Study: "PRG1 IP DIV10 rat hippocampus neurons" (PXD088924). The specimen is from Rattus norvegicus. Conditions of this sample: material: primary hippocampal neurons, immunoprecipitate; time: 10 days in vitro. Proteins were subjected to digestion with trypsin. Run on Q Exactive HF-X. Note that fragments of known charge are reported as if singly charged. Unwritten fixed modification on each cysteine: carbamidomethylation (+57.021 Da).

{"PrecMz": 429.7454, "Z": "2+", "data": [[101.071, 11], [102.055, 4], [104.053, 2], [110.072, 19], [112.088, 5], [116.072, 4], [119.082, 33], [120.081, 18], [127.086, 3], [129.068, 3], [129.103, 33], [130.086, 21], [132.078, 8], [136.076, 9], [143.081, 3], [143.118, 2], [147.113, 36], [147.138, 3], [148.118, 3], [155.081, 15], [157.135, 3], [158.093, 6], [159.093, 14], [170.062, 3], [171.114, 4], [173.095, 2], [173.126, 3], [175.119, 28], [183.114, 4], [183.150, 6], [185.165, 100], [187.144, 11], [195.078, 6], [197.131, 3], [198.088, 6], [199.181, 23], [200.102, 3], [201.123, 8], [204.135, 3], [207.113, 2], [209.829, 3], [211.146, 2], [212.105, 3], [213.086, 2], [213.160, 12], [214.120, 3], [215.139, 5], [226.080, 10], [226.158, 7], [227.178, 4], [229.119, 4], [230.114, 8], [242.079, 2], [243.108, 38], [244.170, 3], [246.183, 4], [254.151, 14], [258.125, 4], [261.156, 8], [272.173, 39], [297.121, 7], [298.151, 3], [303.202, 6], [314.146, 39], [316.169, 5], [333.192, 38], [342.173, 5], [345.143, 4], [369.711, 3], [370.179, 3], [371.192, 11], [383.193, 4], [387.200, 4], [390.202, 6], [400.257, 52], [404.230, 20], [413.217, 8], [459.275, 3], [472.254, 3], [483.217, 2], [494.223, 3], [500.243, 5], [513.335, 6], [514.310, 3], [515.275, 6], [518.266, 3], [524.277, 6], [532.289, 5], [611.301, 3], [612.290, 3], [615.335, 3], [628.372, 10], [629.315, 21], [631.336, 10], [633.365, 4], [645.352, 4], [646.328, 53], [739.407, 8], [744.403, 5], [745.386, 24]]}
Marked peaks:
- 147.11: y1
- 333.19: y2
- 404.23: y3
- 532.29: y4
- 646.33: y5
- 213.16: b2
- 129.10: y1-18
- 130.09: y1-17
- 316.17: y2-17
- 387.20: y3-17
- 185.17: a2
- 314.15: internal-NQA
- 413.22: internal-VNQA
- 101.07: Q immonium
- 159.09: W immonium
- 148.12: y1 iso1
First choice: LVNQAWK - 0.99
Elemental formula: C40H63N11O10
Calculated mass: 857.4759 Da
Precursor error: +0.4 ppm
Matched intensity: 38%
Backbone bonds with an ion: 5 of 6
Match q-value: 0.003
Source protein: Transcription factor A, mitochondrial (Tfam, Q91ZW1)
Position in protein: 183-189
Precursor neutral mass: 857.476 Da
Residues the ladder does not order: L1-V2